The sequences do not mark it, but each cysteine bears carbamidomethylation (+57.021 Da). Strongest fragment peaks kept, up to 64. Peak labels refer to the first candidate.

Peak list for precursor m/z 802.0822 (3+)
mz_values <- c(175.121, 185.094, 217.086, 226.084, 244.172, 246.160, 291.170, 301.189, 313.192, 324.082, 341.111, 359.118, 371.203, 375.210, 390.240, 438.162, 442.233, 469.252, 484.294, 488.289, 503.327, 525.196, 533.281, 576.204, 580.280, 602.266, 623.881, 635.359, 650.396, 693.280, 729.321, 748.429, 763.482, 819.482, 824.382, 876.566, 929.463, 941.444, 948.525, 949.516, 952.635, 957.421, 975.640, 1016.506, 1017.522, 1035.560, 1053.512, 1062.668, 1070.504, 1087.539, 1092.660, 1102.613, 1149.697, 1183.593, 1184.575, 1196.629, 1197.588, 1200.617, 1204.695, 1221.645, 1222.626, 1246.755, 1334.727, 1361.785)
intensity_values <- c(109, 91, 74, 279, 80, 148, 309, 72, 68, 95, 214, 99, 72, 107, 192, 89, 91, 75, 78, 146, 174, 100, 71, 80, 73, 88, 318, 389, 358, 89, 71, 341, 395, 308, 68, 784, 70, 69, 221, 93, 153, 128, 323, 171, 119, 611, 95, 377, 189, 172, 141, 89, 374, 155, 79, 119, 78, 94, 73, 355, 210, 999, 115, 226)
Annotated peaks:
y1 +R	175.121
y2 +A	246.160
y4 +LE	488.289
y5 +F	635.359
y7 +AI	819.482
y8 +E	948.525
y9 +S	1035.560
y10 +W	1221.645
y11 +L	1334.727
b3 +ALQ	313.192
b4 +E	442.233
b5 +C	602.266
b9	957.421
b10 +I	1070.504
b11 +L	1183.593
Suggested sequence: ALQECPNSGILWSEAIFLEAR [99%]
PTMs: only the fixed ones; Mass error: +14.7 ppm; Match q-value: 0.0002; Protein: Pre-mRNA-processing factor 6 (PRPF6, O94906); Order not fixed by the main ion series: A1-Q3, P6-G9, A15-I16, L18-E19

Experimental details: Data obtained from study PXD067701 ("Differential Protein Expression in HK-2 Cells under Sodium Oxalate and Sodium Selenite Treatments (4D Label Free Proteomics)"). Sample: Homo sapiens. Recorded for this sample: strain: HK-2; material: cells. The proteins were cleaved with trypsin. MS instrument: Q Exactive | fragmentation: HCD.